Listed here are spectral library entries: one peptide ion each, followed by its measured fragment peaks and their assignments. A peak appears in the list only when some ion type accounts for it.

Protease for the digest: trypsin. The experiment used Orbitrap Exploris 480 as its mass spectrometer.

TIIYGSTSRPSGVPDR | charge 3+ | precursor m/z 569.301
112.087[27] "R-NH3 immonium"
136.075[103] "Y immonium"
175.118[296] "y1"
187.143[999] "a2"
197.128[32] "b2-H2O"
215.138[467] "b2"
328.222[54] "b3"
370.172[62] "y3-NH3"
387.197[41] "y3"
579.793[64] "y11++"
608.306[482] "y12++"
680.831[31] "y13-H2O++"
681.329[34] "y13-NH3++"
689.837[819] "y13++"
727.371[130] "y7"
737.373[50] "y14-H2O++"
737.865[38] "y14-NH3++"
746.378[926] "y14++"
Chance of being right: 99%

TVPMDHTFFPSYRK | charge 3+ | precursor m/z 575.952
110.071[262] "H immonium"
120.081[266] "F immonium"
129.102[81] "y1-H2O"
136.076[35] "Y immonium"
173.128[999] "a2"
201.105[33] "int. PM-CO"
201.124[165] "b2"
225.098[25] "int. DH-CO"
229.101[19] "int. PM"
239.114[30] "int. HT"
253.092[61] "int. DH"
325.685[100] "y5++"
344.128[62] "int. PMD"
481.187[58] "int. PMDH"
509.247[22] "y12+++"
553.309[59] "y4"
582.236[65] "int. PMDHT"
582.800[34] "y9-H2O++"
591.805[43] "y9++"
633.337[39] "y5-NH3"
649.319[44] "y10++"
650.362[366] "y5"
714.842[33] "y11++"
729.304[62] "int. PMDHTF"
754.365[69] "y12-H2O++"
754.855[61] "y12-NH3++"
763.366[189] "y12++"
797.430[130] "y6"
944.499[160] "y7"
1045.549[132] "y8"
1182.606[51] "y9"
1297.632[31] "y10"
Chance of being right: 99%

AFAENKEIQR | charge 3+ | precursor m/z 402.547
102.055[88] "E immonium"
120.081[999] "F immonium"
173.092[123] "int. AE-CO"
175.119[257] "y1"
191.117[504] "a2"
201.087[99] "int. AE"
219.112[90] "b2"
243.143[54] "int. NK"
303.176[99] "y2"
394.224[130] "y6++"
416.262[116] "y3"
443.230[49] "b8-H2O++"
449.740[105] "y7-H2O++"
494.269[249] "y8++"
545.302[228] "y4"
567.802[86] "y9++"
673.399[145] "y5"
787.441[146] "y6"
Chance of being right: 99%

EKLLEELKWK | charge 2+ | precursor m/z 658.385
102.055[62] "a1"
129.102[999] "y1-H2O"
130.086[118] "y1-NH3"
147.113[199] "y1"
159.091[88] "W immonium"
240.134[474] "b2-H2O"
242.186[57] "int. KL"
243.135[48] "int. LE"
258.144[110] "b2"
333.191[171] "y2"
353.218[156] "b3-H2O"
371.229[205] "b3"
372.177[95] "int. LEE"
461.289[81] "y3"
466.303[37] "b4-H2O"
484.315[45] "b4"
485.260[86] "int. LLEE"
574.368[66] "y4"
593.864[43] "y9++"
649.384[144] "precursor-H2O++"
703.413[93] "y5"
832.455[233] "y6"
945.541[301] "y7"
1058.623[319] "y8"
Chance of being right: 99%

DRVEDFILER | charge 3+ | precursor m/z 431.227
102.055[126] "E immonium"
120.081[788] "F immonium"
175.119[418] "y1"
209.127[46] "y3++"
255.109[67] "b2-NH3"
272.137[65] "b2"
287.135[61] "y2-NH3"
304.161[213] "y2"
371.204[45] "b3"
417.245[914] "y3"
500.245[139] "b4"
530.331[246] "y4"
597.263[51] "b5-H2O"
615.272[999] "b5"
734.346[69] "a6"
762.340[473] "b6"
875.426[39] "b7"
Chance of being right: 99%